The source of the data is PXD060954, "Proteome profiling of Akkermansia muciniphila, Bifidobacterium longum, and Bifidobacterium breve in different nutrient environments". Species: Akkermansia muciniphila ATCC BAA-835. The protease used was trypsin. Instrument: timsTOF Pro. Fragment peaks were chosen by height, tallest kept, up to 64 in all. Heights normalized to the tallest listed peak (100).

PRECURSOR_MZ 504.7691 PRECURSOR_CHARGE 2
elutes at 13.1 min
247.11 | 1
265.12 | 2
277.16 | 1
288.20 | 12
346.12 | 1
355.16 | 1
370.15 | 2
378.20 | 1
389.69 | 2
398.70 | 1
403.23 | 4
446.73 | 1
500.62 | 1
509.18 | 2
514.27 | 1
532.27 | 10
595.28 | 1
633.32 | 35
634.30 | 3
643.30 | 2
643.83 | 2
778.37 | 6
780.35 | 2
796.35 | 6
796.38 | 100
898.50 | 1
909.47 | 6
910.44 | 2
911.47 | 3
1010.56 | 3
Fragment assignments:
- 796.38: y6
- 633.32: y5
- 288.20: y2
- 532.27: y4
- 778.37: y6-H2O
- 909.47: y7
- 403.23: y3
- 509.18: int YTED
- 389.69: y6-H2O 2+
- 378.20: int IYT
- 398.70: y6 2+
- 514.27: y4-H2O
- 346.12: int TED
ID: VIYTEDLR (prob. 0.99)
Modified residues: none
Molecular formula: C45H73N11O15
Calculated mass: 1007.5288 Da
Matched intensity: 85%
Backbone bonds with an ion: 6 of 7
Source protein: DNA-directed RNA polymerase subunit beta' (rpoC, B2UQY1)
Residues: 960-967
Measured neutral mass: 1007.524 Da
Order not shown by the fragments: L7-R8